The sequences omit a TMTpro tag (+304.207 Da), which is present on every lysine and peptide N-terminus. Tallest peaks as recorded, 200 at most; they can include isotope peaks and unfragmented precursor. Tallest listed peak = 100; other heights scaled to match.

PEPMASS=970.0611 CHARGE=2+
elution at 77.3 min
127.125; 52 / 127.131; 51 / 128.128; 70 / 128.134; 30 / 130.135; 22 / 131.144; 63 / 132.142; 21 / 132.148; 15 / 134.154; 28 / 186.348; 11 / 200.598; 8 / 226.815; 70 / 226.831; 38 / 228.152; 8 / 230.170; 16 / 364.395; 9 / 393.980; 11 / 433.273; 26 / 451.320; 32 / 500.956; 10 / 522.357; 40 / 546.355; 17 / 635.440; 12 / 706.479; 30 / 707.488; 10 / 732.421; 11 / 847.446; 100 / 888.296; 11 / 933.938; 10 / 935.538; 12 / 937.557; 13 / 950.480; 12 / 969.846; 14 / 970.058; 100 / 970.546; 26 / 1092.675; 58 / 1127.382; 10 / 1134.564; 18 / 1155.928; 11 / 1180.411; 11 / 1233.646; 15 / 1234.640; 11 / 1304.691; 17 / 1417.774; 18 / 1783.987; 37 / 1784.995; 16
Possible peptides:
1. QLGEDPW[+3.9949]VAIAK, probability 85%
2. something unlisted, probability 15%
Modified residues: oxidation to kynurenine on W7 | Formula: C76[13C]14H145N17[15N]4O25 | Precursor mass error: +0.3 ppm | Intensity explained: 69% | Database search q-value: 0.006 | Neutral mass: 1938.108 Da | Order not fixed by the main ion series: G3-E4, P6-V8
Marked peaks: 127.125 (reporter), 127.131 (reporter), 128.128 (reporter), 128.134 (reporter), 130.135 (reporter), 131.144 (reporter), 132.142 (reporter), 132.148 (reporter), 134.154 (reporter), 433.273 (b1), 451.320 (y1), 522.357 (y2), 546.355 (b2), 635.440 (y3), 706.479 (y4), 707.488 (y4 isotope), 732.421 (b4), 847.446 (b5), 970.058 (precursor^2), 1092.675 (y7), 1233.646 (b8), 1234.640 (b8 isotope), 1304.691 (b9), 1417.774 (b10)

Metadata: Proteins were subjected to digestion with trypsin. Measured on Orbitrap Fusion Lumos.